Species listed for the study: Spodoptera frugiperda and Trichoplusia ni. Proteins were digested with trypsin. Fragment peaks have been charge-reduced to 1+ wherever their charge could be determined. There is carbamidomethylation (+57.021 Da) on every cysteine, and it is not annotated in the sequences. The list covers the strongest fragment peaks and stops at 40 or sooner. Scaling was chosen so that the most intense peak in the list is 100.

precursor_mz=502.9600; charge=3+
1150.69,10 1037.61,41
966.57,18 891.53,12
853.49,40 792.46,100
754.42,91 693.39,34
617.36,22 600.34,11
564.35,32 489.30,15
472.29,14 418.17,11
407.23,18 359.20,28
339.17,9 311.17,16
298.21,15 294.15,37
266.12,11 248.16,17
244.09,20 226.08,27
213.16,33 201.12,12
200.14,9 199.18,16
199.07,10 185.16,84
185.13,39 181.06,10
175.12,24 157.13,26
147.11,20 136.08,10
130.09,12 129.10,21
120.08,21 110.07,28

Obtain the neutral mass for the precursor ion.
From (m/z − 1.00728) × 3 we get 1505.858 Da.

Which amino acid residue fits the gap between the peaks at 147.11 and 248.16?
The interval measures 101.05 and matches threonine (T), residue mass 101.05.

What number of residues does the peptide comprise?
It has 13 residues.

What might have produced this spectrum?
ENIIALVHQLQTK, probability 0.99

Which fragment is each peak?
  110.07 immonium H
  129.10 y1-H2O
  130.09 y1-NH3
  147.11 y1
  226.08 b2-H2O
  244.09 b2
  248.16 y2
  298.21 internal IIA
  339.17 b3-H2O
  489.30 y4
  600.34 y5-NH3
  617.36 y5
  754.42 y6
  853.49 y7
  966.57 y8
  1037.61 y9
  1150.69 y10

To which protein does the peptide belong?
SFRICE_023336 (SFRICE_023336, A0A2H1WRD4, Spodoptera frugiperda), residues 276 to 288; it is shared, with other genes numbering 1.

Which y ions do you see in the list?
y1, y2, y4, y5, y6, y7, y8, y9 and y10.